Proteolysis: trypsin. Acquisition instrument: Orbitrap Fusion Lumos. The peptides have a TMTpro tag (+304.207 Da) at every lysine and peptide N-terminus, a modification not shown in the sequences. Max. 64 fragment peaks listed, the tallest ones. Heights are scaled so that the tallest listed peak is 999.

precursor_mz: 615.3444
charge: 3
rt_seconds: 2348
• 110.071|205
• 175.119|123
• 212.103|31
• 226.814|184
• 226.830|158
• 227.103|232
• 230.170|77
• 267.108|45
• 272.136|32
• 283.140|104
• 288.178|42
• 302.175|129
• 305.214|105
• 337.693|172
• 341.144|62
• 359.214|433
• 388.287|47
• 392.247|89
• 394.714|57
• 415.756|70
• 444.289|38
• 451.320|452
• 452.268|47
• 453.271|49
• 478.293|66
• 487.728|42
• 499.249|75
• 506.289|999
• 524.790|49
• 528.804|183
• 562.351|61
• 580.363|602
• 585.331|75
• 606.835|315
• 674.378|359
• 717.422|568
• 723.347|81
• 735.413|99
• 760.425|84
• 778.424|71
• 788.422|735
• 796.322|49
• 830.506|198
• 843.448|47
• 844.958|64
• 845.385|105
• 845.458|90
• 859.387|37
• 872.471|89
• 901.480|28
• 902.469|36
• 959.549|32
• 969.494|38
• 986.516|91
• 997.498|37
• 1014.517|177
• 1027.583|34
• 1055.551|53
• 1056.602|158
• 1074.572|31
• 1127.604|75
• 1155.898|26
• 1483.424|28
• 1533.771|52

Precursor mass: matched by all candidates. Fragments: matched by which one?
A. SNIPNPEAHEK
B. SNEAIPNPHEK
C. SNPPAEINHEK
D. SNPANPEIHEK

SNPANPEIHEK, listed as D. Ion matches (b and y): 7 for A, 7 for B, 7 for C and 15 for D.

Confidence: 0.99
Annotated peaks:
- 451.320: y1
- 580.363: y2
- 717.422: y3
- 359.214: y3^2
- 830.506: y4
- 415.756: y4^2
- 959.549: y5
- 1056.602: y6
- 528.804: y6^2
- 392.247: b1
- 506.289: b2
- 674.378: b4
- 788.422: b5
- 1014.517: b7
- 1127.604: b8
- 562.351: y2-H2O
- 585.331: b3-H2O
- 997.498: b7-NH3
- 478.293: a2
- 760.425: a5
- 986.516: a7
- 212.103: internal-NP
- 227.103: internal-PE
- 267.108: internal-HE
- 283.140: internal-NPA
- 341.144: internal-NPE
- 110.071: imm(H)
- 305.214: whole tag